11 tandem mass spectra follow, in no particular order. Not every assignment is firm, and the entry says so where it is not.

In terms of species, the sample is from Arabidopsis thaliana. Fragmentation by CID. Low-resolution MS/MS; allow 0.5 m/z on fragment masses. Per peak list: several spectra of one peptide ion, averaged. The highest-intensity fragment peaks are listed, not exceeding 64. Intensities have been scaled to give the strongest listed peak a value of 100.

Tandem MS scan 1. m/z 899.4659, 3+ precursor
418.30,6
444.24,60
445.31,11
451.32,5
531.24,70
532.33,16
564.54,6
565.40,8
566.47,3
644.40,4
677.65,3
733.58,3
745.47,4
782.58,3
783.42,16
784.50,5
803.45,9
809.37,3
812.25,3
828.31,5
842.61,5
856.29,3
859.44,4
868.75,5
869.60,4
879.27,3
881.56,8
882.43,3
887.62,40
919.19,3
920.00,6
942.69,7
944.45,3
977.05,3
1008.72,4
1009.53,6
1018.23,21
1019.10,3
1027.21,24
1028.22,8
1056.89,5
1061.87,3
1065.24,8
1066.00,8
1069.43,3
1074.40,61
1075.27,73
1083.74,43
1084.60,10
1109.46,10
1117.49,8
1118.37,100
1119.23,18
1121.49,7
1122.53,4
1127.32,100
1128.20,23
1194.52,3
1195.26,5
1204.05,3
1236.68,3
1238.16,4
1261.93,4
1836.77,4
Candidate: [iTRAQ8plex]-LFPTTGTGAWESALTNTLSPGDR
Certainty: 0.90
Elemental formula: C112[13C]7H186N31[15N]O39
Calculated monoisotopic mass: 2695.3760 Da
Protein: Serine--glyoxylate aminotransferase (AGT1, Q56YA5)
Peak labels: 444.24: y(4), 531.24: y(5), 859.44: y(8), 809.37: y(15)^2, 418.30: b(1), 565.40: b(2), 733.58: b(11)^2, 1027.21: b(17)^2, 1083.74: b(18)^2, 1127.32: b(19)^2, 1204.05: b(21)^2, 1261.93: b(22)^2, 803.45: b(13)-H2O^2, 1074.40: b(18)-H2O^2, 1118.37: b(19)-H2O^2, 1195.26: b(21)-H2O^2, 1018.23: y(20)^2 or b(17)-H2O^2, 445.31: y(4) 13C, 532.33: y(5) 13C, 566.47: b(2) 13C

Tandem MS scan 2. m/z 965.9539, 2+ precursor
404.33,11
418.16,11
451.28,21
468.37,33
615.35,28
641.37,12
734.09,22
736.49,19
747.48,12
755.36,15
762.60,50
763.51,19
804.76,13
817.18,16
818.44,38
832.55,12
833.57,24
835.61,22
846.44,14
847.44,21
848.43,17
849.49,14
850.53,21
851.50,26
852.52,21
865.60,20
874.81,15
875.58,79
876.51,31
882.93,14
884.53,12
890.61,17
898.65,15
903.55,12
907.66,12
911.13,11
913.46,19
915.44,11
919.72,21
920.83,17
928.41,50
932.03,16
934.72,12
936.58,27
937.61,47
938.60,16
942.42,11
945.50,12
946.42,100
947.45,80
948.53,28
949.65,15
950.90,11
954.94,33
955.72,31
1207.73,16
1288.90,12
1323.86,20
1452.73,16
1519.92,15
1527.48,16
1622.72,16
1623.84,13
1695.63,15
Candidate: [iTRAQ8plex]-VISELGDSAFEDQC[Carbamidomethyl]G
Certainty: 0.90
Elemental formula: C74[13C]7H127N20[15N]O31S
Calculated monoisotopic mass: 1929.8933 Da
Protein: Beta carbonic anhydrase 1, chloroplastic (BCA1, P27140)
Peak labels: 755.36: y(6), 913.46: y(8), 1527.48: y(14), 404.33: b(1), 846.44: b(5), 903.55: b(6), 1323.86: b(10), 1452.73: b(11), 818.44: a(5), 875.58: a(6)

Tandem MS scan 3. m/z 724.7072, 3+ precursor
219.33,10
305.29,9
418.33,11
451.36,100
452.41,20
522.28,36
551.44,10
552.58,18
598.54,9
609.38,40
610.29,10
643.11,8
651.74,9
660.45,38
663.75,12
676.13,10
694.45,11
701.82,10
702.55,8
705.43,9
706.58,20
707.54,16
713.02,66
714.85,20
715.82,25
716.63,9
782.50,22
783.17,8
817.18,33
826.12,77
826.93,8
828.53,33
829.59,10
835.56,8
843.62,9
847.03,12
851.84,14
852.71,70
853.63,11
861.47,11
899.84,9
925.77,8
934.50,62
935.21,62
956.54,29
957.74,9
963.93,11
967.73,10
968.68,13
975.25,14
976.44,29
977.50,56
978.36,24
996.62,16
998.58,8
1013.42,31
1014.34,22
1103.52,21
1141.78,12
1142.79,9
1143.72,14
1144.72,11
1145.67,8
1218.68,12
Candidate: [iTRAQ8plex]-GYGFVQFDTEDSAK[iTRAQ8plex]
Certainty: 0.99
Elemental formula: C84[13C]14H146N22[15N]2O31
Calculated monoisotopic mass: 2171.0996 Da
Protein: Polyadenylate-binding protein 4 (PAB4, O22173)
Peak labels: 451.36: y(1), 522.28: y(2), 609.38: y(3), 305.29: y(3)^2, 828.53: b(5), 956.54: b(6), 1103.52: b(7), 552.58: b(7)^2, 1218.68: b(8), 660.45: b(9)^2, 782.50: b(11)^2, 826.12: b(12)^2, 861.47: b(13)^2, 835.56: y(5)-H2O, 715.82: b(10)-H2O^2, 817.18: b(12)-H2O^2, 852.71: b(13)-H2O^2, 452.41: y(1) 13C, 610.29: y(3) 13C, 829.59: b(5) 13C, 957.74: b(6) 13C

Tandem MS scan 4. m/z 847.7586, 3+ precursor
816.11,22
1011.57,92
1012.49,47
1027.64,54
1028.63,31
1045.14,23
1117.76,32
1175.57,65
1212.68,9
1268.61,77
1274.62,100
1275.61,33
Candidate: [iTRAQ8plex]-IGFEEMYVGSPGSMWDK[iTRAQ8plex]
Certainty: 0.60
Peak labels: 1027.64: y(6), 1268.61: y(9), 1011.57: b(6), 1012.49: b(6) 13C, 1028.63: y(6) 13C

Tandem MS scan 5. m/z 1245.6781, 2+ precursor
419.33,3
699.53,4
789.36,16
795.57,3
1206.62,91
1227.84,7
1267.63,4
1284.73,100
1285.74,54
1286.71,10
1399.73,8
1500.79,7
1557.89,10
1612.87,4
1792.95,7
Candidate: [iTRAQ8plex]-IPALYQTDPSGTFSAWK[iTRAQ8plex]
Certainty: 0.90
Elemental formula: C102[13C]14H176N26[15N]2O32
Calculated monoisotopic mass: 2489.3416 Da
Protein: Proteasome subunit alpha type-7-A (PAD1, P30186)
Peak labels: 795.57: y(4), 1284.73: y(9), 1399.73: y(10), 1500.79: y(11), 699.53: b(4), 1206.62: b(8), 1267.63: y(9)-NH3, 1285.74: y(9) 13C

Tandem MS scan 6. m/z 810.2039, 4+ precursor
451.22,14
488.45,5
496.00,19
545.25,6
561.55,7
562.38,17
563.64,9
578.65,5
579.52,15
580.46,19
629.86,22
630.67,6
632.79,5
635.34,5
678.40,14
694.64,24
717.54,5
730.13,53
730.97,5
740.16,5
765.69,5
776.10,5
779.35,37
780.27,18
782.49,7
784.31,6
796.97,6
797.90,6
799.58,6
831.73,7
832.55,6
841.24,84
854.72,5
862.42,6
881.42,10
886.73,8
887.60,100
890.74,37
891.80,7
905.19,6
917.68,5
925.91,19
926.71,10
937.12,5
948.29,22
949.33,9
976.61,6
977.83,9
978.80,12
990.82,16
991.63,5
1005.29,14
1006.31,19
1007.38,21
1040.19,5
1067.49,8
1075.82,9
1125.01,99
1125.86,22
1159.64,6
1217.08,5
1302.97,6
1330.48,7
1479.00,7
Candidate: [iTRAQ8plex]-ANSVADIIAVEAVPLDHIDPSQVQK[iTRAQ8plex]
Certainty: 0.99
Elemental formula: C129[13C]14H237N37[15N]2O45
Calculated monoisotopic mass: 3236.7866 Da
Protein: ATP synthase subunit delta', mitochondrial (At5g47030, Q96252)
Peak labels: 451.22: y(1), 579.52: y(2), 678.40: y(3), 496.00: y(6)^2, 841.24: y(12)^2, 890.74: y(13)^2, 925.91: y(14)^2, 1040.19: y(16)^2, 1075.82: y(17)^2, 862.42: b(6), 1159.64: b(9), 580.46: b(9)^2, 629.86: b(10)^2, 694.64: b(11)^2, 730.13: b(12)^2, 779.35: b(13)^2, 1067.49: b(18)^2, 1125.01: b(19)^2, 1330.48: b(23)^2, 562.38: y(2)-NH3, 990.82: y(15)^2 or y(6)

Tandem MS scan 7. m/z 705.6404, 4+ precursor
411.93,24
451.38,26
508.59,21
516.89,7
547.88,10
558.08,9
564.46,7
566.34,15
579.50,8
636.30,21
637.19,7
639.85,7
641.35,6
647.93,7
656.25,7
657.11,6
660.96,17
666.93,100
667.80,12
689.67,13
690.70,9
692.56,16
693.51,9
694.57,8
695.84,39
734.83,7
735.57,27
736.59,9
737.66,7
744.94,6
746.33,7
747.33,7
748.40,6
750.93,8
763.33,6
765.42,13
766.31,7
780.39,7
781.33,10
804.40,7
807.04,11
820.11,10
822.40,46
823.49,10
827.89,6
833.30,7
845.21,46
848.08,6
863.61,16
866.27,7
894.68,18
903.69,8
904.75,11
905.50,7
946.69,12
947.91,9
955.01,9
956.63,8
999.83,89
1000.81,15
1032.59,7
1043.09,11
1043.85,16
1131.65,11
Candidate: [iTRAQ8plex]-DTDVSPIVPALEAIWQNSAGK[iTRAQ8plex]
Certainty: 0.99
Elemental formula: C112[13C]14H203N31[15N]2O39
Calculated monoisotopic mass: 2818.5326 Da
Protein: Protein ACTIVITY OF BC1 COMPLEX KINASE 1, chloroplastic (ABC1K1, Q8RWG1)
Peak labels: 451.38: y(1), 508.59: y(2), 579.50: y(3), 780.39: y(5), 547.88: y(7)^2, 639.85: y(9)^2, 845.21: y(13)^2, 894.68: y(14)^2, 999.83: y(16)^2, 1043.09: y(17)^2, 636.30: b(3), 735.57: b(4), 822.40: b(5), 1032.59: b(7), 1131.65: b(8), 807.04: b(13)^2, 863.61: b(14)^2, 956.63: b(15)^2, 804.40: b(5)-H2O, 637.19: b(3) 13C, 736.59: b(4) 13C, 823.49: b(5) 13C

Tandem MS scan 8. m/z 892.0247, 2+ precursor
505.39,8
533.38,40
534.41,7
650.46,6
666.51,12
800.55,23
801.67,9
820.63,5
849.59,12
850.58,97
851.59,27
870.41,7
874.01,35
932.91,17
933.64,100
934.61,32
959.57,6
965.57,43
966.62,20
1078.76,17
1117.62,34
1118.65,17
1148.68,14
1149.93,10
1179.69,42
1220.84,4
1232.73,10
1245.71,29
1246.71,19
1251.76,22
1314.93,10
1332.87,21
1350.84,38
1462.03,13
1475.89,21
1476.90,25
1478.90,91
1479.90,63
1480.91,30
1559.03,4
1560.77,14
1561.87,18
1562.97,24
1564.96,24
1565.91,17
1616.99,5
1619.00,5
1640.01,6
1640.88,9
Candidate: [iTRAQ8plex]-EVATLDALQSK[iTRAQ8plex]
Certainty: 0.99
Elemental formula: C64[13C]14H135N19[15N]2O25
Calculated monoisotopic mass: 1782.0348 Da
Protein: Large ribosomal subunit protein eL27x (RPL27C, P51419)
Peak labels: 666.51: y(3), 850.58: y(5), 965.57: y(6), 1078.76: y(7), 1179.69: y(8), 533.38: b(2), 933.64: b(6), 1117.62: b(8), 1245.71: b(9), 1232.73: y(9)-H2O, 800.55: b(5)-H2O, 505.39: a(2), 1332.87: b(10) or y(10)-NH3, 534.41: b(2) 13C, 801.67: b(5)-H2O 13C, 851.59: y(5) 13C, 934.61: b(6) 13C, 966.62: y(6) 13C, 1118.65: b(8) 13C, 1246.71: b(9) 13C

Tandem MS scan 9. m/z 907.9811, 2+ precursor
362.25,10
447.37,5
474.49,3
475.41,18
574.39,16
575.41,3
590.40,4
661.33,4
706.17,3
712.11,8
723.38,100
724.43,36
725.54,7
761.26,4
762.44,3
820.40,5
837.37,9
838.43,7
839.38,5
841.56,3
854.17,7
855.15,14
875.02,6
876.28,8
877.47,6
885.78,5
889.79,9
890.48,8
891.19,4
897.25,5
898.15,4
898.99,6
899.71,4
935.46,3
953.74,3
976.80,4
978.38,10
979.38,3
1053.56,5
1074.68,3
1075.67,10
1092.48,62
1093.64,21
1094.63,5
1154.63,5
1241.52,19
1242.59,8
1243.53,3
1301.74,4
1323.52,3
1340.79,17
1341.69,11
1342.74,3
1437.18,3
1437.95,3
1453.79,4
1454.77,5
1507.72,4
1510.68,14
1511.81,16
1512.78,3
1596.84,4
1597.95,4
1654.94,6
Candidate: [iTRAQ8plex]-GIVSTTNN[Deamidated]GGFTSVR
Certainty: 0.95
Elemental formula: C70[13C]7H127N22[15N]O27
Calculated monoisotopic mass: 1813.9477 Da
Peak labels: 723.38: y(7), 1053.56: y(10), 1154.63: y(11), 1241.52: y(12), 1340.79: y(13), 1453.79: y(14), 362.25: b(1), 475.41: b(2), 574.39: b(3), 661.33: b(4), 762.44: b(5), 1092.48: b(8), 1454.77: b(12), 820.40: y(8)-H2O, 935.46: y(9)-NH3, 1074.68: b(8)-H2O, 1075.67: b(8)-NH3, 447.37: a(2), 898.99: parent-H2O^2, 575.41: b(3) 13C, 724.43: y(7) 13C, 1093.64: b(8) 13C, 1242.59: y(12) 13C, 1341.69: y(13) 13C

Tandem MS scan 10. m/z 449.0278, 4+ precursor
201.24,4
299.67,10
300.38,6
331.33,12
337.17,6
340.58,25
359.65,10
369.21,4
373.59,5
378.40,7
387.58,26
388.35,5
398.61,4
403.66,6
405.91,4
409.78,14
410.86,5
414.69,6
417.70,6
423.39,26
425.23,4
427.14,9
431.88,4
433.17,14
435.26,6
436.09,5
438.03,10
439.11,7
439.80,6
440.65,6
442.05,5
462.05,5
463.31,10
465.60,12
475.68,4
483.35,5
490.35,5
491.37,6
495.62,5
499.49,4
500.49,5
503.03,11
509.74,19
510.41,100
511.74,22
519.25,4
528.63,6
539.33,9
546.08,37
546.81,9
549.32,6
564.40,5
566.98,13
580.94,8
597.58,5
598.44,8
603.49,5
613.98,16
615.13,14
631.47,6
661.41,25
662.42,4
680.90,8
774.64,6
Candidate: [iTRAQ8plex]-QVEIPFK[iTRAQ8plex]PAR
Certainty: 0.99
Elemental formula: C69[13C]14H137N21[15N]2O20
Calculated monoisotopic mass: 1792.0821 Da
Peak labels: 510.41: y(6)^2, 566.98: y(7)^2, 631.47: y(8)^2, 433.17: b(1), 661.41: b(3), 509.74: b(6)^2, 662.42: b(3) 13C

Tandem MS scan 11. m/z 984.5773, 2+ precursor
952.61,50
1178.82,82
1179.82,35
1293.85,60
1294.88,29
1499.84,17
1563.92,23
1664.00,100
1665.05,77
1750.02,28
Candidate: [iTRAQ8plex]-TGPDDLISTLLSK[iTRAQ8plex]
Certainty: 0.90
Elemental formula: C73[13C]14H150N20[15N]2O28
Calculated monoisotopic mass: 1967.1400 Da
Protein: Probable plastid-lipid-associated protein 8, chloroplastic (PAP8, Q941D3)
Peak labels: 952.61: y(6), 1178.82: y(8), 1293.85: y(9), 1499.84: b(12)-H2O, 1179.82: y(8) 13C, 1294.88: y(9) 13C